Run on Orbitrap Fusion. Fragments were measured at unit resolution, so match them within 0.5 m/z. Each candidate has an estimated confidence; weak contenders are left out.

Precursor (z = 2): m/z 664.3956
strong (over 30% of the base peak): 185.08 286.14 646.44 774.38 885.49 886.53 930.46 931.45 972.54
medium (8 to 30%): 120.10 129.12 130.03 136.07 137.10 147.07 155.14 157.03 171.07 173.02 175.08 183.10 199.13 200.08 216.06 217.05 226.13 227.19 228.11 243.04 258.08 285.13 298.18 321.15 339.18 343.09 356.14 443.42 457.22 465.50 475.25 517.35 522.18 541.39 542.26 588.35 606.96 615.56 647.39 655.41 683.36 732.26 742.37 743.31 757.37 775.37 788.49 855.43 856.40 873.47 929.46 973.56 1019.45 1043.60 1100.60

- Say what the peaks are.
  185.08  y1 +R(+10)
321.15  y2 +K(+8)
517.35  y4 +PV
588.35  y5 +A
788.49  y7 +SL
885.49  y8 +P
443.42  y8²⁺
972.54  y9 +S
1100.60  y10 +Q
228.11  b2 +LN
356.14  b3 +Q
339.18  b3-NH3
522.18  b5-H2O
655.41  precursor-H2O²⁺
886.53  y8 iso1
973.56  y9 iso1

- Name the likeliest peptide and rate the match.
  1. LNQSPSLAPVK(+8)R(+10): 99%

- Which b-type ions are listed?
  b2 and b3.

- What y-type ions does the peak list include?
  y1, y2, y4, y5, y7, y8, y9 and y10.

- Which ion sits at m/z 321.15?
  The peak at m/z 321.15 belongs to y2, i.e. the last 2 residues (KR), charge 1+.

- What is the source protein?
  Activity-dependent neuroprotector homeobox protein (ADNP, Q9H2P0), residues 706 to 717.